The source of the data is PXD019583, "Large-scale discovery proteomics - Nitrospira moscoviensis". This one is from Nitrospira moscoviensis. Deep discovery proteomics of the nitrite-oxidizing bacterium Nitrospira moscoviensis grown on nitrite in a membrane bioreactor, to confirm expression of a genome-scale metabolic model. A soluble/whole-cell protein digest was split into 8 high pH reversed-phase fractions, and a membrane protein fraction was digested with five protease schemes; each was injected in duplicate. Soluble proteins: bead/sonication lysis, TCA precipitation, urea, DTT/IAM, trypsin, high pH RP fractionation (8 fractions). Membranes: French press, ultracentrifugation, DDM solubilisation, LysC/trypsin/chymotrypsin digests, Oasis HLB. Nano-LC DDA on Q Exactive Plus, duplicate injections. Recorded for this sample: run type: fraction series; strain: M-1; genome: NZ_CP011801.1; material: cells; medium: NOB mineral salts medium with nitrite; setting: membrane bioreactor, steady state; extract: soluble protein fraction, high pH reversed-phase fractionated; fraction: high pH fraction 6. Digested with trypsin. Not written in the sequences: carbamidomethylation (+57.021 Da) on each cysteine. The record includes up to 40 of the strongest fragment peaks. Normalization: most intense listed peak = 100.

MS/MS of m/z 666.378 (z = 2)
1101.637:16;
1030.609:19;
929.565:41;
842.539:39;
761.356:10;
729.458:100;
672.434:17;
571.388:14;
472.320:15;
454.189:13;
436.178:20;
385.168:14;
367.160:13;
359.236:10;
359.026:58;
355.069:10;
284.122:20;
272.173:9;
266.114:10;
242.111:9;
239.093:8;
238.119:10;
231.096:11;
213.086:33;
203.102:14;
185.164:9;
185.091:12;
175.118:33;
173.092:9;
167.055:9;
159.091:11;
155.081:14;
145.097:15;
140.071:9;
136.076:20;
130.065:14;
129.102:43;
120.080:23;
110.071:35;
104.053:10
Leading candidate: ETATSIGTVLALR (confident)
Bond coverage: 10 of 12
Protein match: Putative RND efflux system, membrane fusion protein (NITMOv2_0021, A0A0K2G6B4)
Organism: Nitrospira moscoviensis
Neutral mass: 1330.741 Da
Matched peaks: 175.118 y1 +R, 359.236 y3 +AL, 472.320 y4 +L, 571.388 y5 +V, 672.434 y6 +T, 729.458 y7 +G, 842.539 y8 +I, 929.565 y9 +S, 1030.609 y10 +T, 1101.637 y11 +A, 231.096 b2 +ET, 761.356 b8, 213.086 b2-H2O, 284.122 b3-H2O, 385.168 b4-H2O, 203.102 a2, 145.097 int TA-CO, 155.081 int TA-H2O, 173.092 int TA